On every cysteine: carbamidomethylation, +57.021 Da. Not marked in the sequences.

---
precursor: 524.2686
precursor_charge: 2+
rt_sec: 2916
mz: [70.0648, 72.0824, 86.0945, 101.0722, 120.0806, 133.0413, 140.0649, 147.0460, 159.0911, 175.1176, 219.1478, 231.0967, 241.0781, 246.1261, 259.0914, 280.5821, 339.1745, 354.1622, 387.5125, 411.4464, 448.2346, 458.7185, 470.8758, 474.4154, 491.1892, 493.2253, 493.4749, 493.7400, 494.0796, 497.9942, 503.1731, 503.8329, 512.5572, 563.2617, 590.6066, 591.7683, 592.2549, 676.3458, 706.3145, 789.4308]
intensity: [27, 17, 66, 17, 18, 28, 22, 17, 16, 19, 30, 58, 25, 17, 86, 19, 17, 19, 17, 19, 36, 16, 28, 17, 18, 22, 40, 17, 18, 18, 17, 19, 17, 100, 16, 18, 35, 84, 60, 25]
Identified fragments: y(4) at 563.26, b(2) at 259.09, y(5) at 676.35, Imm-L/I at 86.09, a(2) at 231.10, y(3) at 448.23, y(6) at 789.43, y(1) at 175.12
Peptide call: EEIIDCIR (confidence 90%)
Modifications: only the fixed ones; Elemental formula: C43H74N12O16S; Monoisotopic mass: 1046.5066 Da; Share of listed intensity explained: 40%; Bonds covered: 5 of 7; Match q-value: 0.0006; Protein: 2-methylcitrate dehydratase (prpD, I3R9U2); Species: Haloferax mediterranei; Observed mass: 1046.523 Da; Order not shown by the fragments: C6-I7

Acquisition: Taxonomy: Haloferax mediterranei ATCC 33500. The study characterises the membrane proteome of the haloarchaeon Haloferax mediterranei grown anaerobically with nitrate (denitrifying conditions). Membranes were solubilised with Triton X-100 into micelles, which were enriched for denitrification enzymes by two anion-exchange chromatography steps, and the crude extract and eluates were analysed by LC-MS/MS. Conditions of this sample: strain: R-4 (ATCC 33500); material: membrane fraction (detergent micelles); genotype: wild type; treatment: anaerobic with 50 mM nitrate (denitrifying); time: 6 days anaerobic incubation; medium: 20% salt water with 0.5% yeast extract; extract: Triton X-100 solubilised membrane proteins; method: reversed-phase peptide LC, positive ESI QTOF, Auto MS/MS. For digestion, trypsin was used. Acquired with CID fragmentation.